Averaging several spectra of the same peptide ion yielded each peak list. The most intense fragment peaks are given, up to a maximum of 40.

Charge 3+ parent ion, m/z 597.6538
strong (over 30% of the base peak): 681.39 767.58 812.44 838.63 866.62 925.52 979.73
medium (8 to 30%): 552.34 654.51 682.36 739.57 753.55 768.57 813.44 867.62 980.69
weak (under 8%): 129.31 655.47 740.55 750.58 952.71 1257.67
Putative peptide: IVLRDGLVLMEDDFR
Confidence: 0.99
Competing matches: none
PTMs: none
Molecular formula: C79H131N21O24S
Calculated monoisotopic mass: 1789.9397 Da
Interpreted peaks: b8 866.62; y6 812.44; b7 767.58; y5 681.39; y7 925.52; b9 979.73; b8 iso1 867.62; a7 739.57; y4 552.34; b6 654.51; y6 iso1 813.44; b7 iso1 768.57; y5 iso1 682.36; b9 iso1 980.69; b7-NH3 750.58

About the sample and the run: The sample comes from Zea mays. Spectra were acquired by HCD fragmentation. Fragment m/z values are accurate only to about 0.5.